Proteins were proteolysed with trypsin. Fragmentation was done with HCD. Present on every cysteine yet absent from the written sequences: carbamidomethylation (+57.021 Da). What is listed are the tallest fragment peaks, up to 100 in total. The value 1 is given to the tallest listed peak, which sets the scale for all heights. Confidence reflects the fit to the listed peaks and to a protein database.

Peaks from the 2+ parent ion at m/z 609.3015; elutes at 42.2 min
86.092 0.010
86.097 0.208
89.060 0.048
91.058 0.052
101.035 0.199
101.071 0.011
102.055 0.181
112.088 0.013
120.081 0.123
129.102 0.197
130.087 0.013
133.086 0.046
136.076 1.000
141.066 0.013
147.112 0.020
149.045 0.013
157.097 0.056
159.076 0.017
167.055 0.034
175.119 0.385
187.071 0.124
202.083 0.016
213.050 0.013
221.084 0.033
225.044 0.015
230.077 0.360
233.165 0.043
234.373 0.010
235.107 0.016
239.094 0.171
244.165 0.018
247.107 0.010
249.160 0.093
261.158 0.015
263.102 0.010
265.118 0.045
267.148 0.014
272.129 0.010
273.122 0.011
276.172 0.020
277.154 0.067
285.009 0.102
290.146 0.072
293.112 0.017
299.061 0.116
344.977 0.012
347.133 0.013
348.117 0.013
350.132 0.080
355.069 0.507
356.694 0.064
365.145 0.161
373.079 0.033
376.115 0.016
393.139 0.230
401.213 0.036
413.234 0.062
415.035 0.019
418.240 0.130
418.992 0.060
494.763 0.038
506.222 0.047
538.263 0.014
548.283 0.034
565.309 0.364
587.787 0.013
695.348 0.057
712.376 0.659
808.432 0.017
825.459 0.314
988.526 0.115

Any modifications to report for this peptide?
Yes. Modification entry: carbamylation on the N-terminus.

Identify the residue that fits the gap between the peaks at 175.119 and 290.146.
A residue mass of 115.027, that of aspartate (D), matches the observed gap of 115.027.

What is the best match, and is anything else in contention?
#1 (+43.01)-GEYLFFKDR (0.99)

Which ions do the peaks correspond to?
- 86.10: immonium L/I
- 101.04: b1
- 102.06: immonium E
- 112.09: immonium R-17
- 120.08: immonium F
- 136.08: immonium Y
- 175.12: y1
- 202.08: a2
- 230.08: b2
- 233.17: int. LF-28
- 249.16: int. YL-28
- 261.16: int. LF
- 265.12: int. EY-28
- 273.12: y2-17
- 276.17: int. FK
- 277.15: int. YL
- 290.15: y2
- 293.11: int. EY
- 356.69: y5^2
- 365.15: a3
- 393.14: b3
- 401.21: y3-17
- 413.23: y6^2
- 418.24: y3
- 494.76: y7^2
- 506.22: b4
- 538.26: int. FFKD
- 548.28: y4-17
- 565.31: y4
- 695.35: y5-17
- 712.38: y5
- 808.43: y6-17
- 825.46: y6
- 988.53: y7